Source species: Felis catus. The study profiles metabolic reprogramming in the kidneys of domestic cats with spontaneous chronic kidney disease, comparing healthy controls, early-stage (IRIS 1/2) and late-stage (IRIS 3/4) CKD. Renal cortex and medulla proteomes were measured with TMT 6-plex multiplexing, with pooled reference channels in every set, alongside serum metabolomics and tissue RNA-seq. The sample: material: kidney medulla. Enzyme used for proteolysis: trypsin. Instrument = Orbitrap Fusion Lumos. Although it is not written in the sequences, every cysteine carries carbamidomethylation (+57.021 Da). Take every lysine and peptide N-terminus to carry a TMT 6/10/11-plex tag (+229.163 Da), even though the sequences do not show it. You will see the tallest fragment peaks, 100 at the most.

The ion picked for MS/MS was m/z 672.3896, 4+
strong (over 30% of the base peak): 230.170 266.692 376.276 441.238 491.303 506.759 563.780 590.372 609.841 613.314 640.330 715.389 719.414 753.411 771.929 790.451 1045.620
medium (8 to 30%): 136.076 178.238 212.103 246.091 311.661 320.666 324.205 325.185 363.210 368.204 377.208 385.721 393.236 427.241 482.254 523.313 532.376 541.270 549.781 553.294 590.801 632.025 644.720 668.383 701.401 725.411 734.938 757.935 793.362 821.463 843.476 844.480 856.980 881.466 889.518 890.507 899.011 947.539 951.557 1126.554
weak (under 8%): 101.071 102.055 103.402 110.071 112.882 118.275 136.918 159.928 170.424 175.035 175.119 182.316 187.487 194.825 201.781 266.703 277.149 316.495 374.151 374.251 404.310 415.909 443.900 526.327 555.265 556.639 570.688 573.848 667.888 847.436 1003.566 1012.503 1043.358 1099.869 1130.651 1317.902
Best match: AASGTKEDPNLVPSITDKR - 0.90
Modified residues: only the fixed ones; Molecular formula: C108[13C]12H203N28[15N]3O37; Intensity explained: 27%; Neutral mass: 2685.529 Da
What each peak is: 102.055 is imm E, 175.119 is y1, 230.170 is tag ion, 266.692 is y2^2, 324.205 is y3^2, 325.185 is int(PNL), 523.313 is y7^2, 532.376 is y2, 609.841 is b8^2, 667.888 is parent-H2O^4, 715.389 is b10^2, 734.938 is y11^2, 771.929 is b11^2, 821.463 is b12^2, 856.980 is y13^2, 1045.620 is y7